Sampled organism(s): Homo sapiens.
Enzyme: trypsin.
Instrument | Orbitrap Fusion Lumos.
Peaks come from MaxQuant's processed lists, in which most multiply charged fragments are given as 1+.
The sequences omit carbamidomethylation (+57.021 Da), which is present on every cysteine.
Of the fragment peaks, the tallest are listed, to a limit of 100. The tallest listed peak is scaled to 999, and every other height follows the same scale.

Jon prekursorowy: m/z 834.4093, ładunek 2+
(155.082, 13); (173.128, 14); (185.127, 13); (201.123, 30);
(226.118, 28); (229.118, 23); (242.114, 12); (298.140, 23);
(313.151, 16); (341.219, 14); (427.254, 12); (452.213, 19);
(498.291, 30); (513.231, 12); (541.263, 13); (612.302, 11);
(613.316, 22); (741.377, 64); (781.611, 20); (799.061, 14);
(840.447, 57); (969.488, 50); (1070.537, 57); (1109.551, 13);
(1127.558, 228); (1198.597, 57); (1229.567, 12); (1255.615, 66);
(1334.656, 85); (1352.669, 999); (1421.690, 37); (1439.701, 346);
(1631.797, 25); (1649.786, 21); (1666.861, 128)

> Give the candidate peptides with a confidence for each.
EVSPGAGTEVQDALER[Label:13C(6)15N(4)] 0.99

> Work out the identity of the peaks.
185.13	y1
427.25	y3
498.29	y4
613.32	y5
741.38	y6
840.45	y7
969.49	y8
1070.54	y9
1127.56	y10
1198.60	y11
1255.62	y12
1352.67	y13
1439.70	y14
229.12	b2
541.26	b6
1109.55	y10-H2O
1334.66	y13-H2O
1421.69	y14-H2O
298.14	b3-H2O
452.21	b5-H2O
201.12	a2
155.08	int PG
226.12	int PGA
242.11	int SPG
313.15	int SPGA
513.23	int PGAGTE

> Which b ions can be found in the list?
b2 and b6.